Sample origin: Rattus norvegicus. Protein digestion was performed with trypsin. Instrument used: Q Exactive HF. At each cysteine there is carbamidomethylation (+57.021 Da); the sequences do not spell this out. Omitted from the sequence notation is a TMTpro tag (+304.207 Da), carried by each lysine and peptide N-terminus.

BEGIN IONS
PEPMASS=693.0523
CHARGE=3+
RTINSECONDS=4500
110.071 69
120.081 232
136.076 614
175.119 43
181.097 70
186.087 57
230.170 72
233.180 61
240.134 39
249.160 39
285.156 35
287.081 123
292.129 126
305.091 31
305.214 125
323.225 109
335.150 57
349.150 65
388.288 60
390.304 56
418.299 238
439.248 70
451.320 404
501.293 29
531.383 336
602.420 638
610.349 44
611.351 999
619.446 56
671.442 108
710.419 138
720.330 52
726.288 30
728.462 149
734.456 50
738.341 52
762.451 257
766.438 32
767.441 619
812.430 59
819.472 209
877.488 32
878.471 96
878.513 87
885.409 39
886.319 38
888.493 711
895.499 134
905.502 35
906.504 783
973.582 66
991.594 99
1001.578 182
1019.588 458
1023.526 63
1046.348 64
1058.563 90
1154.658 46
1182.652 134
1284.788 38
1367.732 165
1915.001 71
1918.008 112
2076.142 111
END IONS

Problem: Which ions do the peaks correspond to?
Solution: 451.320 y1+, 611.351 y2+, 710.419 y3+, 767.441 y4+, 895.499 y5+, 1058.563 y6+, 418.299 b1+, 531.383 b2+, 602.420 b3+, 762.451 b4+, 819.472 b5+, 906.504 b6+, 1019.588 b7+, 1182.652 b8+, 1367.732 b10+, 878.471 y5-NH3+, 888.493 b6-H2O+, 1001.578 b7-H2O+, 390.304 a1+, 734.456 a4+, 878.513 a6+, 991.594 a7+, 1154.658 a8+, 186.087 internal-QG, 285.156 internal-QGV, 287.081 internal-CGS-H2O, 292.129 internal-YQ, 305.091 internal-CGS, 349.150 internal-YQG, 136.076 imm(Y), 305.214 tag ion

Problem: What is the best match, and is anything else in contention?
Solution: LLACGSLYQGVCK, probability 99%